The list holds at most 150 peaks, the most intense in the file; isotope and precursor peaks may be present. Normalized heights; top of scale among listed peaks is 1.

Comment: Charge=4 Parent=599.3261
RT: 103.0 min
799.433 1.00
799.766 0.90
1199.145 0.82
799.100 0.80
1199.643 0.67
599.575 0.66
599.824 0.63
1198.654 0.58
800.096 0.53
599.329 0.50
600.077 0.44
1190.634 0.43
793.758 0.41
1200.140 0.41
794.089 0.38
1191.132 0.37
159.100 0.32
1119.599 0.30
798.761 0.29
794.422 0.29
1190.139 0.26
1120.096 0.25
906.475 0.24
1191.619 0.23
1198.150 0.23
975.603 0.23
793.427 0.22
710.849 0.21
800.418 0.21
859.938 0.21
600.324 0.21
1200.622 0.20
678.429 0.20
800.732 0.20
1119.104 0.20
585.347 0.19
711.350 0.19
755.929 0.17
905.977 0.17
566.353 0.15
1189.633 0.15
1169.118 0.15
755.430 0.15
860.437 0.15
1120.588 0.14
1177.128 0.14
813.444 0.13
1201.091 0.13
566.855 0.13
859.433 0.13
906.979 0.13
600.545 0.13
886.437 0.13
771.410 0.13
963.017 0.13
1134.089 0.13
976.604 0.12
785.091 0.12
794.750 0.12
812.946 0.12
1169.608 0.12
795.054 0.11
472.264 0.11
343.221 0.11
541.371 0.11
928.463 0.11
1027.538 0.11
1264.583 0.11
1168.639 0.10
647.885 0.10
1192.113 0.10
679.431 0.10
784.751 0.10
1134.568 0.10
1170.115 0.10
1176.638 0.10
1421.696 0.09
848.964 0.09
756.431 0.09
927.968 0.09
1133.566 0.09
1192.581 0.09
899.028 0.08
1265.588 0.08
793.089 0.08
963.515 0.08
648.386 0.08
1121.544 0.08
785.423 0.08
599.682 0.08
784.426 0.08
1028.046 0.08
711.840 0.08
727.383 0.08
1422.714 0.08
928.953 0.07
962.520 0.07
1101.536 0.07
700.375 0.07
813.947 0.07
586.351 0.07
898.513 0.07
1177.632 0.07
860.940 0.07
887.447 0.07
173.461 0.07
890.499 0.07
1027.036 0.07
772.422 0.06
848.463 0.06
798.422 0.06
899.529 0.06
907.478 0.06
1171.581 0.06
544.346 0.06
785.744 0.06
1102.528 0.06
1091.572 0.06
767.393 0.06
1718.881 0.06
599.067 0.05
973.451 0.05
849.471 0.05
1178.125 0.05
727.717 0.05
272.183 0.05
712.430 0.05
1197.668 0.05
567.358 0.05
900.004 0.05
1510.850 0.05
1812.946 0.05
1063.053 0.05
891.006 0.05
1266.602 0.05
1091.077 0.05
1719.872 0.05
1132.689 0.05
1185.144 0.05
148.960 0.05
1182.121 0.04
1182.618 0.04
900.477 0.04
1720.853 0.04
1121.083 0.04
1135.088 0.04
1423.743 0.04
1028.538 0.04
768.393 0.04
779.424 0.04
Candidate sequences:
  LTPIVHSPLRYQSDADLEALR (confident)
PTMs: none; Chemical formula: C106H172N30O33; Theoretical neutral mass: 2393.2703 Da; Cleavages seen: 14 of 20; Protein: Apoptosis-stimulating of p53 protein 1 (Ppp1r13b, Q62415); Protein positions: 673-693; Taxon: Mus musculus; Observed mass: 2393.275 Da; Residues whose order the peaks leave open: L1-V5, S7-P8, Q12-S13
Assignments: 159.100 [z1] | 272.183 [z2] | 343.221 [z3] | 472.264 [z4] | 541.371 [c5] | 566.353 [c10^2] | 566.855 [c10^2 M+1] | 567.358 [c10^2 M+2] | 585.347 [z5] | 586.351 [z5 M+1] | 599.329 [precursor^4] | 599.575 [precursor^4 M+1] | 599.824 [precursor^4 M+2] | 600.077 [precursor^4 M+3] | 647.885 [c11^2] | 648.386 [c11^2 M+1] | 678.429 [c6] | 679.431 [c6 M+1] | 700.375 [z6] | 710.849 [z12^2] | 711.350 [z12^2 M+1] | 755.430 [c13^2] | 755.929 [c13^2 M+1] | 756.431 [c13^2 M+2] | 767.393 [z13^2] | 771.410 [z7] | 772.422 [z7+1] | 798.761 [precursor^3] | 799.100 [precursor^3 M+1] | 799.433 [precursor^3 M+2] | 799.766 [precursor^3 M+3] | 812.946 [c14^2] | 813.444 [c14^2 M+1] | 813.947 [c14^2 M+2] | 848.463 [c15^2] | 848.964 [c15^2 M+1] | 849.471 [c15^2 M+2] | 859.433 [z15^2] | 859.938 [z15^2 M+1] | 860.437 [z15^2 M+2] | 860.940 [z15^2 M+3] | 886.437 [z8] | 887.447 [z8+1] | 905.977 [c16^2] | 906.475 [c16^2 M+1] | 906.979 [c16^2 M+2] | 907.478 [c16^2 M+3] | 927.968 [z16^2] | 928.463 [z16^2 M+1] | 962.520 [c17^2] | 963.017 [c17^2 M+1] | 963.515 [c17^2 M+2] | 975.603 [c9] | 976.604 [c9 M+1] | 1027.036 [c18^2] | 1027.538 [c18^2 M+1] | 1028.046 [c18^2 M+2] | 1101.536 [z10] | 1119.104 [c20^2] | 1119.599 [c20^2 M+1] | 1120.096 [c20^2 M+2] | 1120.588 [c20^2 M+3] | 1264.583 [z11] | 1265.588 [z11 M+1] | 1266.602 [z11 M+2] | 1421.696 [z12+1] | 1718.881 [z15+1] | 1719.872 [z15+1 M+1]

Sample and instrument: Species: Mus musculus. Sample conditions: run type: fraction series; strain: C57BL/6; material: hippocampus; extract: synaptosome fraction; treatment: DSSO cross-linking; fraction: SCX fraction 17. Protease for the digest: trypsin. Fragmentation: ETD; instrument: LTQ Orbitrap Elite.